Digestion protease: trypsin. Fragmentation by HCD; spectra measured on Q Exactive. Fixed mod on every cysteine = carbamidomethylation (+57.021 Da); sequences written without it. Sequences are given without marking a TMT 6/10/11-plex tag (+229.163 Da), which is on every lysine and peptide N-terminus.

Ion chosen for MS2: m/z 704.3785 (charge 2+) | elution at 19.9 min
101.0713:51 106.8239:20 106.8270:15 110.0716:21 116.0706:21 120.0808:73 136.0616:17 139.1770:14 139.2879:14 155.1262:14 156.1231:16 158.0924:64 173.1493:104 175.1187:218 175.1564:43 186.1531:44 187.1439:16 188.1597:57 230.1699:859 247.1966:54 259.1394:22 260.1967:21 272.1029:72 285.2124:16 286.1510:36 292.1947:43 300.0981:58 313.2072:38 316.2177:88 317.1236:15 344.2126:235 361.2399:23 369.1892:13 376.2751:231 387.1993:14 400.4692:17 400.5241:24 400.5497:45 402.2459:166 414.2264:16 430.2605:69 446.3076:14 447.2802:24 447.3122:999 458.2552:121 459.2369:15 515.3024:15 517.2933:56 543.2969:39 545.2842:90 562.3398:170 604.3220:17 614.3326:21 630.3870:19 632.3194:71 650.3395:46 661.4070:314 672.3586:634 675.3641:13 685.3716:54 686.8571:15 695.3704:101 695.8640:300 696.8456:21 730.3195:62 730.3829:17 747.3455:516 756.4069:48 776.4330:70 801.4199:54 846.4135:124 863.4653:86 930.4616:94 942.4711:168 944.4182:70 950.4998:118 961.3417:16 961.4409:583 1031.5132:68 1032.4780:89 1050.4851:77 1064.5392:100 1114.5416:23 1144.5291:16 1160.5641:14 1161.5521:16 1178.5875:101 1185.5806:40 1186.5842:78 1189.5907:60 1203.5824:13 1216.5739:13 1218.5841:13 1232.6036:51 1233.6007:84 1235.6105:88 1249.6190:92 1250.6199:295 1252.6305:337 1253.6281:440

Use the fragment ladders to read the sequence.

Since the precursor at m/z 704.3785 has charge 2+, its neutral mass is 1406.742 Da.

y series | from C-terminus | start H2O + H+ (19.018):
y1 376.2751: +357.2573 = K(+229.16)
y2 447.3122: +71.0371 = A
y3 562.3398: +115.0276 = D
y4 661.4070: +99.0672 = V
y5 776.4330: +115.0260 = D
y6 863.4653: +87.0323 = S
y7 950.4998: +87.0345 = S
y8 1064.5392: +114.0394 = N
The gap from the last y ion to the whole peptide (MH+) is 343.21, which corresponds to N with the terminal +229.16

The b ladder begins at 1.007 (a proton) and is read from the N-terminus:
b1 344.2126: +343.2053 = N with the terminal +229.16
b2 458.2552: +114.0426 = N
b3 545.2842: +87.0290 = S
b4 632.3194: +87.0352 = S
b5 747.3455: +115.0261 = D
b6 846.4135: +99.0680 = V
b7 961.4409: +115.0274 = D
b8 1032.4780: +71.0371 = A
Step from the last b ion to MH+ less water: 357.26 = K(+229.16)

Match: NNSSDVDAK, calculated mass 1406.741 Da.

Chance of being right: 99%
Fragment ions:
230.1699  cleaved tag
316.2177  a1
344.2126  b1
376.2751  y1
430.2605  a2
447.3122  y2
458.2552  b2
517.2933  a3
545.2842  b3
562.3398  y3
604.3220  a4
632.3194  b4
661.4070  y4
695.3704  precursor-18^2+
695.8640  precursor-17^2+
730.3195  b5-17
747.3455  b5
776.4330  y5
846.4135  b6
863.4653  y6
944.4182  b7-17
950.4998  y7
961.4409  b7
1032.4780  b8
1064.5392  y8